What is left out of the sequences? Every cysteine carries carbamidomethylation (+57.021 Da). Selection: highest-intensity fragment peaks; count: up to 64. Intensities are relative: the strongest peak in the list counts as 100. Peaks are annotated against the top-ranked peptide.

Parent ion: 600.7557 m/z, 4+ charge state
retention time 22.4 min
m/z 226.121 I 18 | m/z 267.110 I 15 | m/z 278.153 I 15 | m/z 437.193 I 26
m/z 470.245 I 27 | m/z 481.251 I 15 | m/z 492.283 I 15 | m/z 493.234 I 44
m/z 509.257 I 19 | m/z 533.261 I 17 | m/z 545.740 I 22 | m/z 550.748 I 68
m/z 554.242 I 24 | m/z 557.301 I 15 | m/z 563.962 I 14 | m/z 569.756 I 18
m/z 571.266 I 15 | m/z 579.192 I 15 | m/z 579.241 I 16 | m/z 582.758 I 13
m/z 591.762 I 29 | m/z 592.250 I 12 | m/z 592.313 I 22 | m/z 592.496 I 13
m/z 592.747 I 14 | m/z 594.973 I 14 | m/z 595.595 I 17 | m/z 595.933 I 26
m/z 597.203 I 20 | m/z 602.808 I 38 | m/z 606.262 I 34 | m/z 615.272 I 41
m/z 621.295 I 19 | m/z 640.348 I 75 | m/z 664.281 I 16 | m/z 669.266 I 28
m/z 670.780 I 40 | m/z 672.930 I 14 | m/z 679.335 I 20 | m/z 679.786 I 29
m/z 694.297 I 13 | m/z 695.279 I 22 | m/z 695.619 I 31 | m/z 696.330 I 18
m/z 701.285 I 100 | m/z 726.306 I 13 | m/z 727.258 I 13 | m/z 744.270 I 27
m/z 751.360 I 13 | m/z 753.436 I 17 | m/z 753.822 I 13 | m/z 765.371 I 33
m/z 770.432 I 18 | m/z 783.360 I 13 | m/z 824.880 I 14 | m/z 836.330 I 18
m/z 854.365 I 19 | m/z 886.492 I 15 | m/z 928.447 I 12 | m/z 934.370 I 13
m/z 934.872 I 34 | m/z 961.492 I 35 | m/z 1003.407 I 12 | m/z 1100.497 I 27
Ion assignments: y2 278.153; y8++ 493.234; y9++ 550.748; int(PHCDS) 597.203; y10-H2O++ 606.262; y10++ 615.272; y11-H2O++ 670.780; y11++ 679.786; y17+++ 701.285; int(PHCDSF) 744.270; y6 765.371; y14++ 854.365; y7 928.447; y15++ 934.370; y9 1100.497
Likeliest peptide: NAIPHCDSFEEN(deam)GYTKEEMK
Conf.: very strong, 99%
Lower-ranked matches: -
Monoisotopic mass: 2399.0046 Da
Precursor mass error: -4.5 ppm
Share of listed intensity explained: 35%
Bonds covered: 10 of 19
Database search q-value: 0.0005
Source protein: Aspartate-semialdehyde dehydrogenase (asd, A0A444W2M9)
Location: 186-205

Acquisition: Sample species: Flavobacterium sp. F52. Cultures harvested at mid-late growth, lysed by boiling in LDS buffer, single SDS-PAGE gel band excised, reduced/alkylated, trypsin digested; nanoLC-ESI-MS/MS on Orbitrap Fusion, 60 min gradient, 25 cm column; MaxQuant LFQ. Sample details: material: whole cells; medium: minimal A medium with glucose. Digestion protease: trypsin. The peptides were measured on Orbitrap Fusion.